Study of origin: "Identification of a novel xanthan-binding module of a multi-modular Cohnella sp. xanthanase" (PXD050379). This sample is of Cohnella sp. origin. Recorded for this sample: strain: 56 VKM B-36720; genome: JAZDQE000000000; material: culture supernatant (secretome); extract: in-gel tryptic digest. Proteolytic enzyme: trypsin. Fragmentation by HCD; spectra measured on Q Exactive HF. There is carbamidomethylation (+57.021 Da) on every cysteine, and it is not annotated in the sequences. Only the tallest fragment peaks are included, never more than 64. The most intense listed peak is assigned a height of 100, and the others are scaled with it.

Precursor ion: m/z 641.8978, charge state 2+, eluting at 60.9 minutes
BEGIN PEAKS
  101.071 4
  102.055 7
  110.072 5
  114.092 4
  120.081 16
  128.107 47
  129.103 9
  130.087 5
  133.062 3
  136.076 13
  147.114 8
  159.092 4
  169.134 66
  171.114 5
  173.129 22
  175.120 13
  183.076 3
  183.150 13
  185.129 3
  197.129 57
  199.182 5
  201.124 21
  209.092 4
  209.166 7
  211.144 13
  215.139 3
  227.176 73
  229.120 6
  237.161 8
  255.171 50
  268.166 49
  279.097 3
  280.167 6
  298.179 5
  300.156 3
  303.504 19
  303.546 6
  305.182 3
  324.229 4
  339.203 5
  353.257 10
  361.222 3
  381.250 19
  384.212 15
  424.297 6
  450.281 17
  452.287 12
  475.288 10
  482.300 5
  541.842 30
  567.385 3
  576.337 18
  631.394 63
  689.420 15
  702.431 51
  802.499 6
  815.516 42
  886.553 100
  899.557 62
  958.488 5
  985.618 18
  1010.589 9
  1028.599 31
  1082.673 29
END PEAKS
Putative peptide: VTPVALAPFVLR (prob. 0.99)
Formula: C62H103N15O14
Calculated mass: 1281.7809 Da
Measured neutral mass: 1281.781 Da
Residues the ladder does not order: V1-T2, P8-L11
Peak identities: y1 +R at 175.120, y5 at 631.394, y6 +A at 702.431, y7 +L at 815.516, y8 +A at 886.553, y9 +V at 985.618, y10 +P at 1082.673, y10^2 at 541.842, b2 +VT at 201.124, b3 +P at 298.179, b3-H2O at 280.167, a2 at 173.129, int PVA at 268.166, int PVAL at 381.250, int PVALA at 452.287, imm(F) at 120.081